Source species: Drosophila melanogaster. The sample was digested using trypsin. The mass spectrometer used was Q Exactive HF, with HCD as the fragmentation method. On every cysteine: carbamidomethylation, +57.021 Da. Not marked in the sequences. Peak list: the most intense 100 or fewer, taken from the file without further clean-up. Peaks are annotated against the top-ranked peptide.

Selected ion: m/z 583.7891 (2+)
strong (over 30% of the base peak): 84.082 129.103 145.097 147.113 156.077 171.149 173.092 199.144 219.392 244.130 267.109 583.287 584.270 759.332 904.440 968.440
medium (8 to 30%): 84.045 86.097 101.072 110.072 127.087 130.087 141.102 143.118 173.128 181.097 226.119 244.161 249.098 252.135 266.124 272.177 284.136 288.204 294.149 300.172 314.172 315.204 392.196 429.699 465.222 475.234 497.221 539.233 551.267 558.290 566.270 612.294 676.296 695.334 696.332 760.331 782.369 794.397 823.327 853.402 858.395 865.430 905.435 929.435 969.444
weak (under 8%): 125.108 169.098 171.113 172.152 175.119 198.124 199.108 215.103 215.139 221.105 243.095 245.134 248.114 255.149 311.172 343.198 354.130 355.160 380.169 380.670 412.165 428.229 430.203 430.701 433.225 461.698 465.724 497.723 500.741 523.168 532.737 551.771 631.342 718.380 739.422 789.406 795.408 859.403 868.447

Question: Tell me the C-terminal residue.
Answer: Lysine [K].

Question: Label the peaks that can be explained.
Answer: 147.113 = y1 +K, 294.149 = y2 +M(ox), 695.334 = y6, 782.369 = y7 +S, 853.402 = y8 +A, 968.440 = y9 +D, 199.144 = b2 +VV, 314.172 = b3 +D, 129.103 = y1-H2O, 130.087 = y1-NH3, 631.342 = y6-CH4SO, 789.406 = y8-CH4SO, 904.440 = y9-CH4SO, 171.149 = a2, 84.082 = K-NH3 immonium, 86.097 = L/I immonium, 172.152 = a2 iso1, 696.332 = y6 iso1, 969.444 = y9 iso1

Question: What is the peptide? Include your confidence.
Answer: VVDASNSSIM(ox)K (very high)

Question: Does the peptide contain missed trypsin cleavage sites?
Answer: None.